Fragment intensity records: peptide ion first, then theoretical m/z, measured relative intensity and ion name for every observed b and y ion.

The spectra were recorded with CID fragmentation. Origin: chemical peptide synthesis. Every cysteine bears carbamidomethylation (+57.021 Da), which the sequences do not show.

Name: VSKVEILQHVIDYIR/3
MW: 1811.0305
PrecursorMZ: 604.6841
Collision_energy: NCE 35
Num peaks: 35
175.119 2 y1+
187.108 1 b2+
288.203 3 y2+
315.203 1 b3+
328.703 1 b6++
385.245 2 b7++
389.727 1 y6++
414.271 3 b4+
449.274 2 b8++
451.266 49 y3+
458.256 33 y7++
517.803 41 b9++
522.285 6 y8++
543.314 8 b5+
566.293 23 y4+
567.338 52 b10++
578.827 23 y9++
623.880 4 b11++
635.369 16 y10++
656.398 12 b6+
679.377 100 y5+
681.393 33 b12++
699.891 23 y11++
749.425 17 y12++
762.925 5 b13++
769.482 10 b7+
778.446 43 y6+
813.472 8 y13++
819.467 8 b14++
856.988 2 y14++
897.540 21 b8+
915.505 26 y7+
1034.599 2 b9+
1043.563 8 y8+
1156.647 5 y9+

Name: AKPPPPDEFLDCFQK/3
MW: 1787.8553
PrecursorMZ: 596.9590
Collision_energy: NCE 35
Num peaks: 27
200.139 7 b2+
211.624 1 y3++
352.192 2 b7++
405.694 8 y6++
416.714 2 b8++
422.240 2 y3+
479.229 7 y7++
490.248 7 b9++
491.298 1 b5+
543.750 3 y8++
546.790 10 b10++
582.270 10 y4+
588.350 9 b6+
649.790 2 y10++
684.319 1 b12++
697.297 34 y5+
698.316 16 y11++
703.377 3 b7+
746.842 3 y12++
757.853 4 b13++
795.369 100 y13++
810.381 16 y6+
821.882 12 b14++
832.420 5 b8+
957.450 4 y7+
979.488 4 b9+
1514.698 2 b13+

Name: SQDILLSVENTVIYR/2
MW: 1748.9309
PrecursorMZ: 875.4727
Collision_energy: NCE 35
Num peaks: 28
331.125 6 b3+
338.182 19 y2+
444.209 11 b4+
451.266 35 y3+
540.788 2 y9++
550.335 15 y4+
557.293 18 b5+
651.382 10 y5+
653.872 7 y11++
670.377 36 b6+
757.409 13 b7+
765.425 31 y6+
767.927 1 y13++
831.957 1 y14++
856.477 16 b8+
894.468 78 y7+
985.520 10 b9+
993.536 31 y8+
1080.568 100 y9+
1099.563 4 b10+
1193.652 41 y10+
1200.611 11 b11+
1299.679 11 b12+
1306.737 24 y11+
1412.763 18 b13+
1419.821 2 y12+
1534.848 4 y13+
1575.826 6 b14+

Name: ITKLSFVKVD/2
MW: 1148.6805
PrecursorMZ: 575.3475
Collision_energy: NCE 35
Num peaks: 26
215.139 11 b2+
233.113 14 y2+
272.179 4 b5++
304.176 2 y5++
343.234 15 b3+
345.713 3 b6++
347.692 3 y6++
361.208 29 y3+
395.247 2 b7++
404.234 2 y7++
456.318 41 b4+
459.295 20 b8++
460.277 25 y4+
468.282 100 y8++
508.829 67 b9++
518.805 47 y9++
543.350 37 b5+
607.345 20 y5+
690.419 13 b6+
694.377 78 y6+
789.487 54 b7+
807.461 67 y7+
917.582 36 b8+
935.556 23 y8+
1016.650 2 b9+
1036.604 10 y9+

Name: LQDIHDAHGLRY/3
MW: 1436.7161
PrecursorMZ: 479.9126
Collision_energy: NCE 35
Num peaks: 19
182.081 2 y1+
242.150 7 b2+
323.177 3 y5++
357.177 3 b3+
358.696 17 y6++
416.209 2 y7++
451.266 2 y3+
465.725 5 b8++
484.738 3 y8++
508.288 10 y4+
541.281 8 y9++
598.794 100 y10++
607.320 1 b5+
628.828 1 b11++
645.347 3 y5+
662.823 8 y11++
716.384 3 y6+
722.347 5 b6+
831.411 2 y7+

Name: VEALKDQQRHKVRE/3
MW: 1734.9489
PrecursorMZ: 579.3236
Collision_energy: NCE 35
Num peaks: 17
229.118 13 b2+
300.155 10 b3+
334.696 1 y5++
413.239 4 b4+
476.775 3 y7++
531.325 6 y4+
534.793 3 b9++
540.805 47 y8++
541.334 29 b5+
598.318 20 y9++
656.361 12 b6+
662.366 47 y10++
668.384 5 y5+
718.908 30 y11++
754.426 100 y12++
794.955 2 b13++
818.948 16 y13++

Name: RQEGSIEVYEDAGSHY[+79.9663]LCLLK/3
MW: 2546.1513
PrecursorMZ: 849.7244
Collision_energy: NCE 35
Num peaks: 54
260.197 7 y2+
285.167 3 b2+
323.701 1 y5++
373.281 9 y3+
400.698 4 b7++
414.210 9 b3+
450.233 5 b8++
471.231 3 b4+
513.746 27 y7++
531.764 6 b9++
533.312 19 y4+
557.262 20 y8++
558.263 12 b5+
585.773 34 y9++
596.286 6 b10++
621.291 100 y10++
646.396 18 y5+
653.799 6 b11++
671.347 19 b6+
678.805 25 y11++
689.318 5 b12++
717.828 3 b13++
743.326 10 y12++
761.344 4 b14++
800.390 76 b7+
824.857 20 y13++
829.874 12 b15++
874.392 9 y14++
889.425 29 y6+
899.458 72 b8+
938.913 4 y15++
951.389 39 b16++
995.455 3 y16++
1007.931 40 b17++
1026.484 24 y7+
1038.971 5 y17++
1062.521 23 b9+
1067.482 9 y18++
1087.946 23 b18++
1113.516 12 y8+
1132.003 7 y19++
1144.488 63 b19++
1170.538 27 y9+
1191.564 24 b10+
1196.032 1 y20++
1201.030 37 b20++
1241.575 9 y10+
1306.591 56 b11+
1356.602 11 y11+
1377.628 16 b12+
1434.650 9 b13+
1485.644 3 y12+
1521.682 6 b14+
1648.708 3 y13+

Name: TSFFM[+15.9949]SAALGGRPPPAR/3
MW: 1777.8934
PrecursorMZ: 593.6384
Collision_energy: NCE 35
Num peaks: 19
189.087 2 b2+
336.155 3 b3+
375.722 2 y7++
404.233 10 y8++
460.775 7 y9++
483.224 3 b4+
496.293 12 y10++
537.314 10 y5+
575.328 32 y12++
621.800 5 b12++
630.259 3 b5+
648.846 59 y13++
717.291 1 b6+
718.853 1 b14++
722.380 100 y14++
767.380 2 b15++
788.328 2 b7+
795.914 65 y15++
839.430 5 y16++

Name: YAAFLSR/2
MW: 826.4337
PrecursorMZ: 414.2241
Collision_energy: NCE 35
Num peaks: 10
235.108 50 b2+
262.151 6 y2+
297.174 1 y5++
306.145 16 b3+
375.235 17 y3+
453.213 7 b4+
522.303 28 y4+
566.297 4 b5+
593.341 100 y5+
664.378 7 y6+

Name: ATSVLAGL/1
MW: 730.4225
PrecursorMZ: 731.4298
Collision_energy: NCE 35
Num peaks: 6
359.193 6 b4+
373.245 21 y4+
472.277 46 b5+
543.314 100 b6+
559.345 10 y6+
600.335 65 b7+

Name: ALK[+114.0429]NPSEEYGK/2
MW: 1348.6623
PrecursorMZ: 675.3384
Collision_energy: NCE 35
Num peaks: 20
204.134 1 y2+
356.661 1 y6++
367.198 9 y3+
427.266 57 b3+
496.240 10 y4+
541.309 21 b4+
573.775 2 b9++
583.278 100 y9++
625.283 5 y5+
638.362 2 b5+
639.820 11 y10++
712.315 4 y6+
725.394 1 b6+
809.368 85 y7+
854.437 5 b7+
923.411 85 y8+
983.479 7 b8+
1146.543 7 b9+
1165.548 9 y9+
1203.564 2 b10+

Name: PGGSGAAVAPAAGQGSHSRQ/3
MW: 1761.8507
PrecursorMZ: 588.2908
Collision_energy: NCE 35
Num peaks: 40
212.103 6 b3+
264.138 4 y4++
299.135 15 b4+
303.178 4 y2+
307.654 3 y5++
336.165 6 y6++
356.156 4 b5+
390.210 19 y3+
400.194 3 y7++
427.194 19 b6+
428.705 17 y8++
464.223 19 y9++
498.231 23 b7+
499.742 8 y10++
527.268 13 y4+
548.268 100 y11++
597.299 21 b8+
614.300 10 y5+
633.321 90 y13++
668.336 95 b9+
671.322 34 y6+
687.331 9 b17++
704.358 38 y15++
730.847 4 b18++
732.869 66 y16++
776.385 25 y17++
799.381 8 y7+
804.896 60 y18++
808.898 8 b19++
833.406 77 y19++
836.426 11 b11+
856.402 32 y8+
907.463 5 b12+
927.439 12 y9+
964.485 3 b13+
998.476 6 y10+
1092.543 1 b14+
1095.529 30 y11+
1149.565 2 b15+
1166.566 10 y12+

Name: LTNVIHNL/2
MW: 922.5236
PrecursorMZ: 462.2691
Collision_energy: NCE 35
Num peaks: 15
215.139 33 b2+
246.145 5 y2+
329.182 10 b3+
355.203 6 y6++
383.204 24 y3+
396.722 7 b7++
405.727 7 y7++
428.250 40 b4+
496.288 79 y4+
541.334 7 b5+
595.356 21 y5+
678.393 7 b6+
709.399 100 y6+
792.436 5 b7+
810.447 12 y7+

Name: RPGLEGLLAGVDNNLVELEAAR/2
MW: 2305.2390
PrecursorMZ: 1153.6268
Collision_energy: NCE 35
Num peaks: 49
424.267 2 b4+
446.236 1 y4+
553.309 11 b5+
559.320 13 y5+
589.830 2 b12++
610.331 3 b6+
646.852 2 b13++
688.362 3 y6+
700.362 3 y13++
703.873 3 b14++
723.415 7 b7+
760.415 6 b15++
787.431 5 y7+
792.423 3 y15++
809.949 5 b16++
836.499 10 b8+
848.965 3 y16++
874.471 6 b17++
877.476 3 y17++
900.515 7 y8+
907.536 9 b9+
931.013 4 b18++
941.997 3 y18++
964.557 6 b10+
995.534 3 b19++
998.539 7 y19++
1014.558 11 y9+
1031.052 5 b20++
1063.626 12 b11+
1066.571 19 b21++
1075.576 8 y21++
1128.601 100 y10+
1178.653 64 b12+
1243.628 7 y11+
1292.696 5 b13+
1342.696 2 y12+
1399.718 7 y13+
1406.739 4 b14+
1470.755 6 y14+
1519.823 5 b15+
1583.839 4 y15+
1618.891 6 b16+
1696.923 2 y16+
1747.934 6 b17+
1753.944 14 y17+
1861.018 1 b18+
1882.987 1 y18+
1990.060 4 b19+
1996.071 1 y19+